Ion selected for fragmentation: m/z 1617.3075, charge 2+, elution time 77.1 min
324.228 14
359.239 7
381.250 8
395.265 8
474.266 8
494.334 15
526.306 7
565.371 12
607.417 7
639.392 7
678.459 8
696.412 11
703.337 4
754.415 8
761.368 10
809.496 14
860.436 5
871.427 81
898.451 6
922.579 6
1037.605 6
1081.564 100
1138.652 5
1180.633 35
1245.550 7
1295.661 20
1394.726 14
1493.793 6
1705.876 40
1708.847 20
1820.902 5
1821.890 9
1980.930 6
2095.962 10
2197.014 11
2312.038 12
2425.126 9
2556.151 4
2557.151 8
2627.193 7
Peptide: LGIPIIAMLDTN[+0.9840]C[+57.0215]DPDVVDVPIPANDDAIR (99%)
Mods: deamidation on N12 and carbamidomethylation on C13 | Chemical formula: C140H229N35O48S2 | Precursor mass error: +0.3 ppm | Bonds covered: 20 of 29 | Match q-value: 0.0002 | Source protein: Small ribosomal subunit protein uS2 (rpsB, P74071) | Location: 179-208
Ion assignments: 324.228 (internal-IPI), 359.239 (y3), 381.250 (b4), 395.265 (internal-PIIA), 474.266 (y4), 494.334 (b5), 526.306 (internal-PIIAM), 607.417 (b6), 639.392 (internal-PIIAML), 678.459 (b7), 703.337 (y6), 809.496 (b8), 871.427 (y8), 922.579 (b9), 1037.605 (b10), 1081.564 (y10), 1138.652 (b11), 1180.633 (y11), 1295.661 (y12), 1394.726 (y13), 1493.793 (y14), 1705.876 (y16), 1820.902 (y17), 1821.890 (b17-H2O), 1980.930 (y18), 2095.962 (y19), 2197.014 (y20), 2312.038 (y21), 2425.126 (y22), 2556.151 (y23), 2557.151 (y23 iso1), 2627.193 (y24)

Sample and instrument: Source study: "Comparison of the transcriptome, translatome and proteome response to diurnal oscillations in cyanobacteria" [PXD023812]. Sample: Synechocystis sp. PCC 6803 substr. GT-I. The protease here was trypsin. Fragmentation was carried out by HCD, with Q Exactive HF as the instrument.